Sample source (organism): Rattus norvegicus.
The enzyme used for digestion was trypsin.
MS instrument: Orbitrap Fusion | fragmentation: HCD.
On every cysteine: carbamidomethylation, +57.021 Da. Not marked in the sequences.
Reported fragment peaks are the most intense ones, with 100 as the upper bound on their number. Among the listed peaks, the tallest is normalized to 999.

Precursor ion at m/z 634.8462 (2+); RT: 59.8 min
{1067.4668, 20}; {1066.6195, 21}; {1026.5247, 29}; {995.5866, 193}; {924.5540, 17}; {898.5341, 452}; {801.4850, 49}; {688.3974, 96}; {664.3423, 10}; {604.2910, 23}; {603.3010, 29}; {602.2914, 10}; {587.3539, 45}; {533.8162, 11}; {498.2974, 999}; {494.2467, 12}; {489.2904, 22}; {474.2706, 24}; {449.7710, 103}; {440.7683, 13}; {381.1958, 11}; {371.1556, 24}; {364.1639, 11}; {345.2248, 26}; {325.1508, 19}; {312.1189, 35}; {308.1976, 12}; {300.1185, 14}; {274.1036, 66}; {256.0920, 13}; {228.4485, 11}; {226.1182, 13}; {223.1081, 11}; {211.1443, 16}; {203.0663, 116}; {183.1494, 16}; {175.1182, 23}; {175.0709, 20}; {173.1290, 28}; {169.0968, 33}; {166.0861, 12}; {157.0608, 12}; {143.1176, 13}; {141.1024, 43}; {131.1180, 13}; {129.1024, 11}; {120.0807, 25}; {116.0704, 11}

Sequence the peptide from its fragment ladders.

The precursor is at m/z 634.8462, its charge is 2+, and its neutral mass is 1267.678 Da.

y ions in order from the C-terminus, measured from water plus a proton (19.018):
y1 175.1182: +156.1004 = R
y3 345.2248: +170.1066 = a gap consistent with A + V, or G + L/I
y4 474.2706: +129.0458 = E
y5 587.3539: +113.0833 = L/I
y6 688.3974: +101.0435 = T
y7 801.4850: +113.0876 = L/I
y8 898.5341: +97.0491 = P
y9 995.5866: +97.0525 = P
y10 1066.6195: +71.0329 = A
Step from the final y ion to the whole peptide (MH+): 202.07 = a gap consistent with A + M, or D + S

The b series is read from the N-terminus and starts from a proton (1.007):
b2 203.0663: +202.0590 = a gap consistent with A + M, or D + S
b3 274.1036: +71.0373 = A
b4 371.1556: +97.0520 = P

Result: [202.0590 Da]APPLTLE[170.1066 Da]R, incomplete where a mass is shown. Leu and Ile weigh the same, so both are written L.

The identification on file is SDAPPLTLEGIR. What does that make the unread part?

202.0590 Da is SD, whose residues add up to 202.059.
170.1066 Da is GI, whose residues add up to 170.106.
The peptide's calculated mass is 1267.677 Da.

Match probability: 99%
Fragment matches: {"y9++": 498.2974, "y8": 898.5341, "y9": 995.5866, "b2": 203.0663, "y8++": 449.7710, "y6": 688.3974, "b3": 274.1036, "y7": 801.4850, "y5": 587.3539, "int. AP-CO": 141.1024, "int. AP": 169.0968, "y3": 345.2248, "y4": 474.2706, "b4": 371.1556, "y1": 175.1182, "y9-H2O++": 489.2904, "y10": 1066.6195, "a2": 175.0709, "int. PL": 211.1443, "int. PL-CO": 183.1494, "y8-H2O++": 440.7683, "b3-H2O": 256.0920, "int. PPL": 308.1976, "y10++": 533.8162}